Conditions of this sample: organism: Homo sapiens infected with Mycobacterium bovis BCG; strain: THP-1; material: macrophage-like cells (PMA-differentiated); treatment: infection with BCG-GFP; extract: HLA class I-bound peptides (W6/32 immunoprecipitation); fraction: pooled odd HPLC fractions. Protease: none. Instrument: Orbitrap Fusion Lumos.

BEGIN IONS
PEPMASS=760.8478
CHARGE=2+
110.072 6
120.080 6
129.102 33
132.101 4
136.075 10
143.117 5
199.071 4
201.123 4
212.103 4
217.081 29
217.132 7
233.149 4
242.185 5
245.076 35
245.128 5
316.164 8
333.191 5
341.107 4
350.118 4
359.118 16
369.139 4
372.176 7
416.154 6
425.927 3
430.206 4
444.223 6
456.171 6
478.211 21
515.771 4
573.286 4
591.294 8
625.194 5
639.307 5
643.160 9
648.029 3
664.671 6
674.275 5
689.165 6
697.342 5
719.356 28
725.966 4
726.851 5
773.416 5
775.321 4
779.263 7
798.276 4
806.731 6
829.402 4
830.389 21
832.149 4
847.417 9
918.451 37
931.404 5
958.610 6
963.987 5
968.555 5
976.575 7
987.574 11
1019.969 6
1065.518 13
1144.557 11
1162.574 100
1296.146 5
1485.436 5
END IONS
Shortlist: {"DENPFAQGALKSED": "confident, 99%"}
Modified residues: none
Precursor mass error: +1.3 ppm
Backbone bonds with an ion: 9 of 13
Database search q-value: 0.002
Source protein: Gelsolin (GSN, P06396)
Position in protein: 317-330
Order taken from the database: D1-E2, G8-A9, S12-D14
Peaks accounted for: y11 1162.574, y9 918.451, b2 245.076, a2 217.081, y7 719.356, y4 478.211, y8-NH3 830.389, b3 359.118, y10 1065.518, y11-H2O 1144.557, y8 847.417, internal PFA 316.164, y5 591.294, internal PF-CO 217.132, imm. F 120.080, internal PFAQ 444.223, b4 456.171, internal PF 245.128, internal LK 242.185, b6 674.275, b3-H2O 341.107, y8-H2O 829.402, internal NPFA 430.206, y3 350.118, y5-H2O 573.286, internal NP 212.103